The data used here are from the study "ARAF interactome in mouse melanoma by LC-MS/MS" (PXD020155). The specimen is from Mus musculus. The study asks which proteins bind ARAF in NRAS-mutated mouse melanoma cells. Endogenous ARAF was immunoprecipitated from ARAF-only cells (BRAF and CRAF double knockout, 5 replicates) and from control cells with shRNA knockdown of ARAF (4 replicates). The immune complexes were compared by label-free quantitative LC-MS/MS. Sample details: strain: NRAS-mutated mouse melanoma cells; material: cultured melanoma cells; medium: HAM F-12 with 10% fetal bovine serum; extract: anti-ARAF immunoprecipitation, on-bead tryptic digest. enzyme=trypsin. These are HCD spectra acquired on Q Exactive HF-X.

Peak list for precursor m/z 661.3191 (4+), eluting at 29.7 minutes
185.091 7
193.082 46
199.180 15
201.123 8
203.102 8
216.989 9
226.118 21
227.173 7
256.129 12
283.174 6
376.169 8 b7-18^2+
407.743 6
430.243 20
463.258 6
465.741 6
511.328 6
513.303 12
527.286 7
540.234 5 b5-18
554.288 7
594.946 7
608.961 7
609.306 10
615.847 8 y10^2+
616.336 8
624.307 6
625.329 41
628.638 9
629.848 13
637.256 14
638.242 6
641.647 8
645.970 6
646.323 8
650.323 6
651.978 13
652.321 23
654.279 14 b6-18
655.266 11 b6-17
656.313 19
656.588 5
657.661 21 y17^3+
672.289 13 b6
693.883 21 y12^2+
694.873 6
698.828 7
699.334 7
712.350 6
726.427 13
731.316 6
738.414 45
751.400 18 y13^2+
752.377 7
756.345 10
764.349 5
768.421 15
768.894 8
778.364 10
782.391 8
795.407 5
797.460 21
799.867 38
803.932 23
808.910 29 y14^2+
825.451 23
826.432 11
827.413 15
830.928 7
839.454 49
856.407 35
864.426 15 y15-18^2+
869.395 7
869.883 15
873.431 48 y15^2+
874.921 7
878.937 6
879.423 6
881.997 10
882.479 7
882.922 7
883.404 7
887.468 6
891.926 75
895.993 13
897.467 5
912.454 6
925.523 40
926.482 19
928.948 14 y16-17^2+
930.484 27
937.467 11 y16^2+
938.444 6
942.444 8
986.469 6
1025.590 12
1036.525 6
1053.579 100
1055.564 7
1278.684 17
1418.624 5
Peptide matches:
#1 EGKDQNPQEDDGVFIERGNRPNK - fairly high, 90%
Mods: none
Formula: C109H172N36O41
Calculated mass: 2641.2481 Da
Precursor mass error: -0.3 ppm
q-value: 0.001
From protein: E3 ubiquitin-protein ligase TRIM56 (Trim56, Q80VI1)
Position in protein: 416-438
Residues the ladder does not order: E1-N6, G12-V13, F14-K23
Likely also present: ILQRSQAQQPQKEAALSS, charge 3, m/z 661.69; its peaks: y2 193.082; b6 726.427; b7 797.460; b8 925.523; y9 930.484; b9 1053.579; b11 1278.684